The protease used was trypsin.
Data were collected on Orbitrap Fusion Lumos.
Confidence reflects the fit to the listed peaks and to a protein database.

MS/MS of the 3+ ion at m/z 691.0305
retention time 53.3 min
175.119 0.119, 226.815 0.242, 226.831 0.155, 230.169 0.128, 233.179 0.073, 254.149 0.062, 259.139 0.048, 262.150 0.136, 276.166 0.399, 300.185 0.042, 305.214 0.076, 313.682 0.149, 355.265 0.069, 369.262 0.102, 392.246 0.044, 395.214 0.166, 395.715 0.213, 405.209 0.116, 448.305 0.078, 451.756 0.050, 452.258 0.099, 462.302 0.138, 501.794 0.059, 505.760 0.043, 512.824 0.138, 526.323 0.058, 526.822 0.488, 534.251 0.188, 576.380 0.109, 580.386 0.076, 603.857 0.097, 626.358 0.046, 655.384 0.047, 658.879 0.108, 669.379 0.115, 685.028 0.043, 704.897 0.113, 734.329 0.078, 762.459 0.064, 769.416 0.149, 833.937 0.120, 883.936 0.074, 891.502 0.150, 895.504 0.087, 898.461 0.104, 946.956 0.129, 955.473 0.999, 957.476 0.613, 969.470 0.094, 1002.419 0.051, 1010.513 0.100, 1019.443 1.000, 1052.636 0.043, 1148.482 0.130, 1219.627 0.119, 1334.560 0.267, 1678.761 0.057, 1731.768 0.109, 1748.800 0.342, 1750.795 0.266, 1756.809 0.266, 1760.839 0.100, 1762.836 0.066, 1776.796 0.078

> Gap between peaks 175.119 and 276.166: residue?
The gap equals 101.047 and corresponds to threonine (T), which has a residue mass of 101.048.

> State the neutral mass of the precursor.
Result 2070.070 Da; calc: (m/z − 1.00728) × 3.

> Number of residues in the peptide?
It contains 12 residues.

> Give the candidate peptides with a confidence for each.
(tmtpro)-K(tmtpro)WEPGMAEEETR - near certain

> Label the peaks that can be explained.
{"175.119": "y1 +R", "276.166": "y2 +T", "405.209": "y3 +E", "534.251": "y4 +E", "734.329": "y6 +AE", "1019.443": "y9 +PGM", "1148.482": "y10 +E", "1334.560": "y11 +W", "369.262": "b1^2 +(tmtpro)-K(tmtpro)", "462.302": "b2^2 +W", "1052.636": "b3 +E", "526.822": "b3^2", "603.857": "b5^2 +PG", "669.379": "b6^2 +M", "704.897": "b7^2 +A", "769.416": "b8^2 +E", "833.937": "b9^2 +E", "898.461": "b10^2 +E", "259.139": "y2-NH3", "1002.419": "y9-NH3", "685.028": "precursor-H2O^3", "305.214": "intact tag"}

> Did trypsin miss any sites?
1 left uncut: after K1.

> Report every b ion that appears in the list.
b1, b2, b3, b5, b6, b7, b8, b9 and b10.

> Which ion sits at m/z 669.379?
m/z 669.379 = b6^2; the first 6 residues (KWEPGM), charge 2+.

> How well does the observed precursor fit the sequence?
Error in ppm: -0.2 (calculated m/z 691.0307).